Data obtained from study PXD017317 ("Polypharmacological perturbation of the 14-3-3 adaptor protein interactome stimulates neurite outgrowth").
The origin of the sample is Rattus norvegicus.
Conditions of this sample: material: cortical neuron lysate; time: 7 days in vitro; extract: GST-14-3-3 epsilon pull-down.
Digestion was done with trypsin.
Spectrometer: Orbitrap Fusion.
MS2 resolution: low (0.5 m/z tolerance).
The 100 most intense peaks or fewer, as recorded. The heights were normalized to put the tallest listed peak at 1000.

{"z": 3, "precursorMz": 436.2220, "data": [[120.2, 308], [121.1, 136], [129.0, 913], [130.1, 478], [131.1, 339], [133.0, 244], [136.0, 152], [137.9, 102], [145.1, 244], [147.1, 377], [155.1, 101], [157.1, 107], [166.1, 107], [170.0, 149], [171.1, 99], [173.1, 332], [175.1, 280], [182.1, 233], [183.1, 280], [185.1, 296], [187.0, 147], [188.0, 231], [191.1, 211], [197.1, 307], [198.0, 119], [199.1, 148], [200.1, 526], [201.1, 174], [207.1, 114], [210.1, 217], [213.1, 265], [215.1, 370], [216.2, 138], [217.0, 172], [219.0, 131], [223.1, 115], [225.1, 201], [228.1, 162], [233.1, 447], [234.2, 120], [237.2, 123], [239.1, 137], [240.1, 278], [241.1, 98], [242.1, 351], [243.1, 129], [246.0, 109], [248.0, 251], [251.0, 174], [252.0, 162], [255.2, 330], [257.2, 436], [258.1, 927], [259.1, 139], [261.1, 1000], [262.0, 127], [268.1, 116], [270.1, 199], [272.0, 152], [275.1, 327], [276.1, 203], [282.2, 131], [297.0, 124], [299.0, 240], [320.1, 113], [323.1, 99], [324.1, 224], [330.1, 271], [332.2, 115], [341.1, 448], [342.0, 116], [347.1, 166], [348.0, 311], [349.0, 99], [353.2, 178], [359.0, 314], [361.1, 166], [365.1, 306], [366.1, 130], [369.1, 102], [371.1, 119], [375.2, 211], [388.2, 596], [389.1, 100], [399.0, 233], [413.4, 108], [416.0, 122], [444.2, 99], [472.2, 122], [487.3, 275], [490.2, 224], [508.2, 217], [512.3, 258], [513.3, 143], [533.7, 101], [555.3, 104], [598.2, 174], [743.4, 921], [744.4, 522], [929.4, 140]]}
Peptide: MESC(cam)LAQVLQK, probability 0.99
Mods: carbamidomethylation on C4
Chemical formula: C54H95N15O18S2
Monoisotopic mass: 1305.6421 Da
Share of listed intensity explained: 20%
Cleavages seen: 6 of 10
Protein match: Cytoplasmic linker associated protein 1 (Clasp1, F1LNQ9)
Residues: 5-15
Precursor neutral mass: 1305.644 Da
Fragment ions: 147.1 = y1+; 275.1 = y2+; 388.2 = y3+; 487.3 = y4+; 261.1 = b2+; 348.0 = b3+; 129.0 = y1-H2O+; 330.1 = b3-H2O+; 233.1 = a2+; 320.1 = a3+; 389.1 = y3+ isotope